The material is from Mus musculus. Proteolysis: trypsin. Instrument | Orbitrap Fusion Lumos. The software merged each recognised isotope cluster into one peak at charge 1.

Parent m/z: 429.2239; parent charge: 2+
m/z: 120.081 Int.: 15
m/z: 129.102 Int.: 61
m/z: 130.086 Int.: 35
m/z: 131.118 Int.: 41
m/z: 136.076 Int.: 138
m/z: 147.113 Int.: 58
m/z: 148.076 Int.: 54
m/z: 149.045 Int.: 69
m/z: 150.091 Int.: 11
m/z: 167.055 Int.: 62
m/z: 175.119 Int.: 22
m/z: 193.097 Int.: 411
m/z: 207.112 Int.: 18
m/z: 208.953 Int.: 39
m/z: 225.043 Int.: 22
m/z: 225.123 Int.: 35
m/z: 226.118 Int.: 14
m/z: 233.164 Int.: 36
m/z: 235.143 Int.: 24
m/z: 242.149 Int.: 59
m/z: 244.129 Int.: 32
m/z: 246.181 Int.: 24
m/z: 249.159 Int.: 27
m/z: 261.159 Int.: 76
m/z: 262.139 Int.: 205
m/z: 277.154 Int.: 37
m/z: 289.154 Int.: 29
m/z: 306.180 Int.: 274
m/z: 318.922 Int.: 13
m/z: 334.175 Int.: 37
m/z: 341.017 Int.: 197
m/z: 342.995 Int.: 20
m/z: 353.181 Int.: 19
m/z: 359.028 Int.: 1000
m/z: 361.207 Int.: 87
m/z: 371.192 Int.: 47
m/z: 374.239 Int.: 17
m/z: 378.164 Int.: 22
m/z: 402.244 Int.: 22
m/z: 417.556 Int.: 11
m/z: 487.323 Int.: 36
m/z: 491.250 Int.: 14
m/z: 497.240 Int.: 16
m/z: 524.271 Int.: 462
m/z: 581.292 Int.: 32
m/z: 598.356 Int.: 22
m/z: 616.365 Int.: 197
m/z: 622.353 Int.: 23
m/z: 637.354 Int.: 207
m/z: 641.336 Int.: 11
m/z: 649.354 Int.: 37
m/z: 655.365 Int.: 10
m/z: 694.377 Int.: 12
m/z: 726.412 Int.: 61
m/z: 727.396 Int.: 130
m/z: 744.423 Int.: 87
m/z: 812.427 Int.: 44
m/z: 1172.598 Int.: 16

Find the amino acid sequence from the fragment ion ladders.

The precursor at m/z 429.2239, charge 2+, has a neutral mass of 856.433 Da.

From the C-terminus, the y series, with water plus one proton (19.018) as its origin:
y1 147.113: +128.095 = K
y2 246.181: +99.068 = V
y4 524.271: +278.090 = maybe D + Y, or F + M, or M + M(+15.99); order not shown
y5 581.292: +57.021 = G
y6 694.377: +113.085 = L/I
From the end of the y ladder to the whole peptide (MH+): 163.06 = Y

b ions: N-terminus first, starting mass one proton (1.007):
b2 277.154: +276.147 = maybe L/I + Y; order not shown
b3 334.175: +57.021 = G

Partial sequence: YLG<278.090>VK. Leu and Ile weigh the same, so both are written L.

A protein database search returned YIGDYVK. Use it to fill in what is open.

DY accounts for the 278.090 gap (calc. 278.090).
Whole peptide: calculated 856.433 Da, measured 856.433.

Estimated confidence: 85%
Alternative assignments: YIGYDVK, probability 5%
Annotated peaks, taking the likeliest candidate: 524.27 is y4, 306.18 is a3, 136.08 is Y immonium, 129.10 is y1-H2O, 147.11 is y1, 334.18 is b3, 277.15 is b2, 130.09 is y1-NH3, 581.29 is y5, 249.16 is a2, 246.18 is y2, 378.16 is internal DYV, 694.38 is y6